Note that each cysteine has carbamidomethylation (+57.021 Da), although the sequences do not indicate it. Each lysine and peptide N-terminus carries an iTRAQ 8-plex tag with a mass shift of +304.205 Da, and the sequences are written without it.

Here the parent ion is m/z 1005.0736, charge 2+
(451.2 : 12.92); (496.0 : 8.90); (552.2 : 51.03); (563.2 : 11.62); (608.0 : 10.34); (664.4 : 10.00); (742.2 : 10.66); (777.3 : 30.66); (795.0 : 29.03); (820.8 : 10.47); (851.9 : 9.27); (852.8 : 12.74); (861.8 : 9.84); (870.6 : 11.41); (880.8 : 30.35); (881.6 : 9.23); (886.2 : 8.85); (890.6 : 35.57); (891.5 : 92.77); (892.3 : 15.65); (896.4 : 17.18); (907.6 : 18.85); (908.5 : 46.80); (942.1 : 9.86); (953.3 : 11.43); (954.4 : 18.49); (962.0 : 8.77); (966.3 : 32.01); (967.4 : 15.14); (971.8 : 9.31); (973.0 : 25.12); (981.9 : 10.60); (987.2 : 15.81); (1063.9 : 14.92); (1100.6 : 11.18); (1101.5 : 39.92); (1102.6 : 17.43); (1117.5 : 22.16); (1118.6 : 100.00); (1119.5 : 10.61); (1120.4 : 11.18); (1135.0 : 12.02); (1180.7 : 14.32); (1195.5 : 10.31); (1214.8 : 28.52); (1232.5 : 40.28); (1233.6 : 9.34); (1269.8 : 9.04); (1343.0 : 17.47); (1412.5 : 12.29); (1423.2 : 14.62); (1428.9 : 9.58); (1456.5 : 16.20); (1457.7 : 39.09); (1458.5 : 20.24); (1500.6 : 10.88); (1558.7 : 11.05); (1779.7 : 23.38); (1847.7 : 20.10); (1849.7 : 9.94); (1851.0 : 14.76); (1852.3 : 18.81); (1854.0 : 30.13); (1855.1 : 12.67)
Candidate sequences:
* EETLNPIIQDTK: 0.99
Mods: only the fixed ones
Formula: C74[13C]14H149N21[15N]2O29
Monoisotopic mass: 2008.1302 Da
Intensity explained: 45%
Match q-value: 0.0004
Protein match: Inorganic pyrophosphatase (IPP1, P00817)
Location: 63-74
Species: Saccharomyces cerevisiae
Observed mass: 2008.133 Da
Labelled peaks: 451.2 is y1, 552.2 is y2, 908.5 is y5, 1118.6 is y7, 1232.5 is y8, 563.2 is b2, 664.4 is b3, 777.3 is b4, 891.5 is b5, 1101.5 is b7, 1214.8 is b8, 1457.7 is b10, 1558.7 is b11, 1100.6 is y7-H2O, 892.3 is b5 13C, 1102.6 is b7 13C, 1119.5 is y7 13C, 1233.6 is y8 13C

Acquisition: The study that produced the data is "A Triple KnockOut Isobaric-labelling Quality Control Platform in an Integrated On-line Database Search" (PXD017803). The sample derives from Saccharomyces cerevisiae. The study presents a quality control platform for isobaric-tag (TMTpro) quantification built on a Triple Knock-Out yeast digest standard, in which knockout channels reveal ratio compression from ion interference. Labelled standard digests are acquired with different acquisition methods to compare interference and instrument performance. The protease used was trypsin. The experiment used CID for fragmentation. Fragments were measured at unit resolution, so match them within 0.5 m/z.